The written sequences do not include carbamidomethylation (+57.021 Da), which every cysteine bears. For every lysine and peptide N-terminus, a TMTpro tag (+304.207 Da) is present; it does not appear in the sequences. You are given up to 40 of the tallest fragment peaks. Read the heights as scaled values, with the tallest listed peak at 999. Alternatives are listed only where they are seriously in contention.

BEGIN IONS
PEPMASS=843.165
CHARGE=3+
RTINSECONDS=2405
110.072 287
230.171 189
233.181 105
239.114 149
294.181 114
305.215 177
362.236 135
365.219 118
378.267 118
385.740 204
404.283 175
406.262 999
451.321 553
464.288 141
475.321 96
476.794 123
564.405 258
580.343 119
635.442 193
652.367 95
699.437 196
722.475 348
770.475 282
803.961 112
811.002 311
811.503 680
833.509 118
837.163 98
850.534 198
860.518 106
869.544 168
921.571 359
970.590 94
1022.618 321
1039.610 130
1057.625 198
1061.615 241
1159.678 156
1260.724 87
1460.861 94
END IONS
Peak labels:
451.321,y1
564.405,y2
635.442,y3
722.475,y4
850.534,y5
921.571,y6
1022.618,y7
1159.678,y8
580.343,y8^2
1260.724,y9
1061.615,y18^2
406.262,b1
699.437,b4
770.475,b5
869.544,b6
970.590,b7
1057.625,b8
803.961,b13^2
833.509,y5-NH3
1039.610,b8-H2O
378.267,a1
475.321,a2
837.163,precursor-H2O^3
239.114,internal TH
294.181,internal PPV
365.219,internal PPVA
464.288,internal PPVAV
110.072,imm. H
305.215,tag ion
Top hit: TPPVAVTSPITHTAQSALK
Probability correct: 0.99
PTMs: only the fixed ones
Calculated mass: 2526.4667 Da
Explained intensity: 74%
Bonds covered: 15 of 18
Protein match: Neuron navigator 1 (NAV1, Q8NEY1)
Residues: 534-552
Residues whose order the peaks leave open: P2-V4, P9-I10

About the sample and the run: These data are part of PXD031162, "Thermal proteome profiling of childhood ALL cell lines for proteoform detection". Sample origin: Homo sapiens. Sample details: material: cells; health: childhood B cell precursor acute lymphoblastic leukemia; extract: soluble protein after heat treatment; fraction: 57. Digestion: trypsin. Spectra from Q Exactive HF, fragmentation method HCD.